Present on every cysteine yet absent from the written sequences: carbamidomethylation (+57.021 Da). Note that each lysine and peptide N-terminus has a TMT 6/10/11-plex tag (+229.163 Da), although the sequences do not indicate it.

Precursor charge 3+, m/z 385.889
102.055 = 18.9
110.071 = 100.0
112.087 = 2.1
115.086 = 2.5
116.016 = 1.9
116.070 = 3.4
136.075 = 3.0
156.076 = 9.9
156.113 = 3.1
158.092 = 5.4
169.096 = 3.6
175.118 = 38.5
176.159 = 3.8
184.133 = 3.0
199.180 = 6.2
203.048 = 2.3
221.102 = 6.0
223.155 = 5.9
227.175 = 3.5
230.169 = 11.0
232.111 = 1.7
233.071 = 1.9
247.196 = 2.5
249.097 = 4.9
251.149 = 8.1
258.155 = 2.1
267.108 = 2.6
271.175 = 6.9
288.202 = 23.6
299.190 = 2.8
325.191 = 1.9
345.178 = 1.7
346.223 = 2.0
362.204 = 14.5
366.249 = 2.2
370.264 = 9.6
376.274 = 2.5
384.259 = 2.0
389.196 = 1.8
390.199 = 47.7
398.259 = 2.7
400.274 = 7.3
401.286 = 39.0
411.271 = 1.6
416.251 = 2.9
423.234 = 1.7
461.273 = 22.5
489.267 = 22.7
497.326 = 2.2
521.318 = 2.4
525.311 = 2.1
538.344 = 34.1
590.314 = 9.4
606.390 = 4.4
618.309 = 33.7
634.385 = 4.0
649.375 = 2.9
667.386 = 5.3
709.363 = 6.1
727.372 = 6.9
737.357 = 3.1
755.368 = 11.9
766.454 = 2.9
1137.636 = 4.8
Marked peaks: y1 at 175.118, y2 at 288.202, y3 at 401.286, y4 at 538.344, y5 at 667.386, y6 at 766.454, b1 at 390.199, b2 at 489.267, b3 at 618.309, b4 at 755.368, y1-NH3 at 158.092, y2-NH3 at 271.175, y3-NH3 at 384.259, y4-NH3 at 521.318, y5-H2O at 649.375, y5-H2O(2+) at 325.191, b4-H2O at 737.357, a1 at 362.204, a2 at 461.273, a3 at 590.314, a4 at 727.372, LL-CO internal at 199.180, HL-CO internal at 223.155, LL internal at 227.175, EH-H2O internal at 249.097, HL internal at 251.149, EH internal at 267.108, Imm-E at 102.055, Imm-H at 110.071, Imm-R-NH3 at 112.087, cleaved tag at 230.169
Likeliest peptide: CVEHLLR
Confidence: secure, 99%
Other candidates: none
PTMs: only the fixed ones; Matched intensity: 82%; Cleavages seen: 6 of 6; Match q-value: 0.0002; Source protein: Uncharacterized protein (NEMVEDRAFT_v1g238038, A7RG84); Taxon: Nematostella vectensis; Neutral mass: 1154.645 Da; Order not fixed by the main ion series: none

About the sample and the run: The sample was prepared from Nematostella vectensis. The sample: material: decellularized mesoglea (extracellular matrix). Protease: trypsin. Instrument for these spectra: Q Exactive.